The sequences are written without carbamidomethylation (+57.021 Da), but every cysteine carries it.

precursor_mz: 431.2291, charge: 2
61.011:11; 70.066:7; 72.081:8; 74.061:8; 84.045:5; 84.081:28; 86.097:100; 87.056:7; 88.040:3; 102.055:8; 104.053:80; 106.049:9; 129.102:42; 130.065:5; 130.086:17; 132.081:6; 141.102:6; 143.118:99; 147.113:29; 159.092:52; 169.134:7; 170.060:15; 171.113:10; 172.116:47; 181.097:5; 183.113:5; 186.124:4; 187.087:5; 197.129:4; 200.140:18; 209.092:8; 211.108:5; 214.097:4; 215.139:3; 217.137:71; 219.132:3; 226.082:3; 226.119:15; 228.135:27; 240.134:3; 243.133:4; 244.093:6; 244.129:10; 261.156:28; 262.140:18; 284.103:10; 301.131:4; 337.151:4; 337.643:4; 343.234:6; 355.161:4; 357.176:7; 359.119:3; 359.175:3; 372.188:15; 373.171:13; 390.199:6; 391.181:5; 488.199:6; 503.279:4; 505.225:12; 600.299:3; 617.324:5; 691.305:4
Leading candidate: MLNLENK
Confidence: medium, 65%
Not ruled out: MINLENK (very low, 35%)
I/L variants: identical fragment masses.
Ions assigned (best match): 84.045 -> imm E-H2O | 84.081 -> imm K-NH3 | 86.097 -> imm L/I | 87.056 -> imm N | 102.055 -> imm E | 104.053 -> imm M | 129.102 -> y1-H2O | 130.086 -> y1-NH3 | 147.113 -> y1 | 217.137 -> a2 | 244.129 -> y2-NH3 | 261.156 -> y2 | 357.176 -> int NLE | 359.175 -> b3 | 372.188 -> y3-H2O | 373.171 -> y3-NH3 | 390.199 -> y3 | 503.279 -> y4 | 600.299 -> y5-NH3 | 617.324 -> y5

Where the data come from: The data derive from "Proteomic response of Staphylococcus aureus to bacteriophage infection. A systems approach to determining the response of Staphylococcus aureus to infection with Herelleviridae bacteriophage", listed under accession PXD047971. Organism of origin: Staphylococcus aureus. The sample: strain: SA191REV (sequence type 239); material: cells; medium: LB. The digestion used trypsin. MS used: Q Exactive HF.